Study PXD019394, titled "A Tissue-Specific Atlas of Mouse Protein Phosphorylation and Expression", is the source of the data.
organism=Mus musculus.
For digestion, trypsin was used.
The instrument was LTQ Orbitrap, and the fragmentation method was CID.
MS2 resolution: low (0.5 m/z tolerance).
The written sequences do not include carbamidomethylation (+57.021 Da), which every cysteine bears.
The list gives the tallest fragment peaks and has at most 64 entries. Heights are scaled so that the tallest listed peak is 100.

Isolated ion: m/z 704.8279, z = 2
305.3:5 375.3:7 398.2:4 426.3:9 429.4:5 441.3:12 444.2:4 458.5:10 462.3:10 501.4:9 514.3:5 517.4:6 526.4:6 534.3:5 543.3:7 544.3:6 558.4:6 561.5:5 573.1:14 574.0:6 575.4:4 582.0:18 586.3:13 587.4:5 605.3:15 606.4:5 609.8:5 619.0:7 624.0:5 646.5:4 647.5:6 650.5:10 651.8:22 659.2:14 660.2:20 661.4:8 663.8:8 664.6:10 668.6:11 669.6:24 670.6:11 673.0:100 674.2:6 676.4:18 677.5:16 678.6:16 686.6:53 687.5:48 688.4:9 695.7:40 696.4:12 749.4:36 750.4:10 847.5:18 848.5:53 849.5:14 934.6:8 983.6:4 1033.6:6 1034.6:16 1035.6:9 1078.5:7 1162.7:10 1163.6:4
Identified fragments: 375.3 [b3], 426.3 [y4], 444.2 [b4-H2O], 462.3 [b4], 543.3 [b5-H2O], 561.5 [b5], 573.1 [y10-H2O²⁺], 582.0 [y10²⁺], 586.3 [y5], 587.4 [y5+i], 695.7 [precursor-H2O²⁺], 749.4 [y6], 750.4 [y6+i], 848.5 [y7], 849.5 [y7+i], 983.6 [b8], 1034.6 [y9], 1035.6 [y9+i], 1162.7 [y10], 1163.6 [y10+i]
Interpretation: M[Oxidation]VQSVVYCHGGR
Estimated probability: 0.99
Runners-up: none in contention
PTMs: oxidation on M1 | Calculated monoisotopic mass: 1407.6387 Da | Precursor error: +1.8 ppm | Backbone bonds with an ion: 7 of 11 | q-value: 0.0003 | Neutral mass: 1407.641 Da | Stretches of unproven order: M1-V2, H9-R12